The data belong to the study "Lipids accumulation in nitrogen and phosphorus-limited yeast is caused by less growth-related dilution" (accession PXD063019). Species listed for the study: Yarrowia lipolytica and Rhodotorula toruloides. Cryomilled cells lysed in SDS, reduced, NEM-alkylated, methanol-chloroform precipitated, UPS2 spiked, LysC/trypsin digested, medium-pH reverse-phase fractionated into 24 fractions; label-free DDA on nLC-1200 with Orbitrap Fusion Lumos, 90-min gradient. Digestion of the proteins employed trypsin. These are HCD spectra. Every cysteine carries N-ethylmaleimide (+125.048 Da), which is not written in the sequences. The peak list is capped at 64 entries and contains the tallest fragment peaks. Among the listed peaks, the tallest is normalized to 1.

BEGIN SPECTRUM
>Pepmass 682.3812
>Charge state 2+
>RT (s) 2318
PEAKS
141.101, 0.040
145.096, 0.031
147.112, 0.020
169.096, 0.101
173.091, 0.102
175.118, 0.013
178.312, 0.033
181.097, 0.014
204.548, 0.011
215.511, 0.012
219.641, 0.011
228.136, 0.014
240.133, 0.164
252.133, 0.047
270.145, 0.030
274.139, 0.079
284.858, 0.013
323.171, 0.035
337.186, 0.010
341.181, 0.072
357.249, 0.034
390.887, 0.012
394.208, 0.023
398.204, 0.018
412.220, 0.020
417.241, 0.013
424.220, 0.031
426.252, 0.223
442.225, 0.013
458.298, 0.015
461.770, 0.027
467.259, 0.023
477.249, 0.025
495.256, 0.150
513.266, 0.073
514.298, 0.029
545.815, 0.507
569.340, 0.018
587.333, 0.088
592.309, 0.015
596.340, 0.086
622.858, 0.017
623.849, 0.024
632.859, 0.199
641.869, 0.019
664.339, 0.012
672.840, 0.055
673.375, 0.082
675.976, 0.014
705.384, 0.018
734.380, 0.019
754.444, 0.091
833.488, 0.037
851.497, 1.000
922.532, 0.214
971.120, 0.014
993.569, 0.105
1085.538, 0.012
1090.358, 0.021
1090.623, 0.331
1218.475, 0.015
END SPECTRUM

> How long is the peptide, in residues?
Residues: 14.

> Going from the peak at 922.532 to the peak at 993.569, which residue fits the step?
The gap comes to 71.037. The residue that fits is alanine (A), residue mass 71.037.

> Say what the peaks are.
147.11 -> y1 +K, 357.25 -> y3 +PL, 458.30 -> y4 +T, 754.44 -> y7 +PAQ, 851.50 -> y8 +P, 426.25 -> y8++, 922.53 -> y9 +A, 461.77 -> y9++, 993.57 -> y10 +A, 1090.62 -> y11 +P, 545.82 -> y11++, 596.34 -> y12++ +T, 173.09 -> b2 +TA, 274.14 -> b3 +T, 442.23 -> b5 +PA, 513.27 -> b6 +A, 833.49 -> y8-H2O, 587.33 -> y12-H2O++, 622.86 -> y13-H2O++, 424.22 -> b5-H2O, 495.26 -> b6-H2O, 592.31 -> b7-H2O, 145.10 -> a2, 673.38 -> parent-H2O++, 141.10 -> int(PA-CO), 169.10 -> int(PA), 240.13 -> int(PAA), 252.13 -> int(ATP-H2O), 270.15 -> int(ATP), 337.19 -> int(PAAP), 341.18 -> int(ATPA), 394.21 -> int(PPAQ), 398.20 -> int(PAQT)

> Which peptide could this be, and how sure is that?
- TATPAAPPAQTPLK [secure]

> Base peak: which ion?
The peak at m/z 851.497 comes from y8, that is, the last 8 residues (PPAQTPLK), charge 1+.